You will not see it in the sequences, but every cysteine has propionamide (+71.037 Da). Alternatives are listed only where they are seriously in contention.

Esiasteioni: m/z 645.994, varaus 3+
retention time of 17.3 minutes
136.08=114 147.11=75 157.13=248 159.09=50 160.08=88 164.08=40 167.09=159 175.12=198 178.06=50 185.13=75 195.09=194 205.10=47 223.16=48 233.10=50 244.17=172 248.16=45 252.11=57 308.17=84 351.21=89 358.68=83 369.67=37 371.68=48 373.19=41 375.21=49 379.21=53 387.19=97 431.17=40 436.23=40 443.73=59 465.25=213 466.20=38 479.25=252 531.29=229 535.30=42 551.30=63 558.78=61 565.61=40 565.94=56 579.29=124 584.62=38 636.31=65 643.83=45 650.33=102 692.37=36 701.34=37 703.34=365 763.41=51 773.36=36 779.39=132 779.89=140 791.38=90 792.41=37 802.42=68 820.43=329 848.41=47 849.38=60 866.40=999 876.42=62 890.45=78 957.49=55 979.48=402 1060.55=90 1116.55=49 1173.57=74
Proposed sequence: ALGHGVDLGHIYGDNLER
P(correct): 99%
Mods: none
Formula: C84H130N26O27
Explained intensity: 71%
Backbone bonds with an ion: 13 of 17
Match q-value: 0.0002
Source protein: Prostaglandin G/H synthase 1 (PTGS1, P23219)
Species: Homo sapiens
Neutral mass: 1934.960 Da
Identified fragments:
136.08=114[imm Y] 147.11=75[?] 157.13=248[a2] 159.09=50[?] 160.08=88[?] 164.08=40[?] 167.09=159[internal-GH-CO] 175.12=198[y1] 178.06=50[?] 185.13=75[b2] 195.09=194[internal-GH] 205.10=47[?] 223.16=48[?] 233.10=50[?] 244.17=172[?] 248.16=45[?] 252.11=57[internal-GHG] 308.17=84[internal-LGH] 351.21=89[a4] 358.68=83[?] 369.67=37[?] 371.68=48[?] 373.19=41[?] 375.21=49[?] 379.21=53[b4] 387.19=97[?] 431.17=40[?] 436.23=40[b5] 443.73=59[?] 465.25=213[?] 466.20=38[?] 479.25=252[b10++] 531.29=229[y4] 535.30=42[b6] 551.30=63[?] 558.78=61[y9++] 565.61=40[y15+++] 565.94=56[y15+++ isotope] 579.29=124[?] 584.62=38[y16+++] 636.31=65[?] 643.83=45[y11++] 650.33=102[b7] 692.37=36[?] 701.34=37[y12++] 703.34=365[y6] 763.41=51[b8] 773.36=36[?] 779.39=132[y14++] 779.89=140[y14++ isotope] 791.38=90[?] 792.41=37[?] 802.42=68[b9-H2O] 820.43=329[b9] 848.41=47[?] 849.38=60[y7-NH3] 866.40=999[y7] 876.42=62[y16++] 890.45=78[?] 957.49=55[b10] 979.48=402[y8] 1060.55=90[?] 1116.55=49[y9] 1173.57=74[y10]

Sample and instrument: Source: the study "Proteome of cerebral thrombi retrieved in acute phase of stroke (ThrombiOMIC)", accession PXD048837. The sample originates from Homo sapiens. Conditions of this sample: material: cerebral thrombus; clinical group: acute ischemic stroke with large vessel occlusion; treatment: mechanical thrombectomy; extract: gel portion 130-40 kDa, in-gel tryptic digest. Cleaved with trypsin. MS2 spectra: HCD, acquired on Q Exactive.